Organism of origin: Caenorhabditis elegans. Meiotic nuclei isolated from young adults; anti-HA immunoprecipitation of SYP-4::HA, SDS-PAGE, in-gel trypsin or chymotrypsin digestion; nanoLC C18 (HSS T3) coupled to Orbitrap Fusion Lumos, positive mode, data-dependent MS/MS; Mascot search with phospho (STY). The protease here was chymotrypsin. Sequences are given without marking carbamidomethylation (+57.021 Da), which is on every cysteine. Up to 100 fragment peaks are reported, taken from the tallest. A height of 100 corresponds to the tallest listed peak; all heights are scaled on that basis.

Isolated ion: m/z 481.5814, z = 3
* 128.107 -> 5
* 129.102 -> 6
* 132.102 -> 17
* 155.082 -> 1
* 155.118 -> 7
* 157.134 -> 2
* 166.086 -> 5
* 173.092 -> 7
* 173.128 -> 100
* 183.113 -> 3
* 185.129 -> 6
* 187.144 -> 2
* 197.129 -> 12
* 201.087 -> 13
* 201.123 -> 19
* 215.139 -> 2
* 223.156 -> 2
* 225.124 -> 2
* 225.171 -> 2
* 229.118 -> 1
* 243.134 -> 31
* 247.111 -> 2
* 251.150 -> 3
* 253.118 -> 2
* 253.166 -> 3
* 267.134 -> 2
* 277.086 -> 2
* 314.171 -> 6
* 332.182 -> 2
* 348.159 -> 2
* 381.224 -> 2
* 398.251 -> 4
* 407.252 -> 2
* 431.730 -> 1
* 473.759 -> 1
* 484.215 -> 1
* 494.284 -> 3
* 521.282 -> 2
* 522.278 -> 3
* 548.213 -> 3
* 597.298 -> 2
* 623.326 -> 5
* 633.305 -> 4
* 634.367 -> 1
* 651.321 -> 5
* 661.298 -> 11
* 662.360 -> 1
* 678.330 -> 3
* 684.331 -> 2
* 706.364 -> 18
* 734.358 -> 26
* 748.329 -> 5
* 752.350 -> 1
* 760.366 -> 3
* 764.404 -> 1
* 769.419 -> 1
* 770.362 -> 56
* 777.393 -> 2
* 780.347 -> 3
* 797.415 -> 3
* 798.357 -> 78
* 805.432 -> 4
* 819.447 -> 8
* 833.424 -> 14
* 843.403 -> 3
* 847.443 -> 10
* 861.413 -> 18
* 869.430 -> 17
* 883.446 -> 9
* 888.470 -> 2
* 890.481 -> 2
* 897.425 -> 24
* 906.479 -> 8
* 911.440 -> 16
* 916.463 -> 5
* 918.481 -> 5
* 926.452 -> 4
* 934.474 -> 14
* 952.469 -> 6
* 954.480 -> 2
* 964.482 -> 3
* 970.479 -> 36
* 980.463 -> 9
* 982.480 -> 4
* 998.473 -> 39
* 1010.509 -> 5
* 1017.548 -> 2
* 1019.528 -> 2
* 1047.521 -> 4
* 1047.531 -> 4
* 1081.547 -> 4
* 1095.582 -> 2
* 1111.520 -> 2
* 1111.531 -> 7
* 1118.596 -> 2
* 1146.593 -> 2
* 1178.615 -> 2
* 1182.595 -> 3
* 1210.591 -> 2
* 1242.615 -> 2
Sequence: TVM[+15.9949]EDRLHIAEL
Match probability: 98%
Intensity explained: 41%
Cleavages seen: 8 of 11
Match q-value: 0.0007
Source protein: Synaptonemal complex protein 4 (syp-4, Q9N5K3)
Residues: 87-98
Precursor neutral mass: 1441.722 Da
Residues the ladder does not order: T1-V2, E4-R6
Annotated peaks: a2+ 173.128, b8+ 998.473, a8+ 970.479, y2-H2O+ 243.134, b2+ 201.123, b7+ 861.413, y1+ 132.102, a7+ 833.424, b8-CH4SO+ 934.474, b8-H2O+ 980.463, y3-H2O+ 314.171, b6+ 748.329, internal M[+15.9949]EDR 548.213, b10+ 1182.595, b7-H2O+ 843.403, b7-CH4SO+ 797.415, b2-H2O+ 183.113, internal DRLH 522.278, y10-CH4SO+ 1178.615, y10+ 1242.615, b10-CH4SO+ 1118.596, b6-CH4SO+ 684.331, b3+ 348.159, y3+ 332.182, y9+ 1095.582, internal RLH 407.252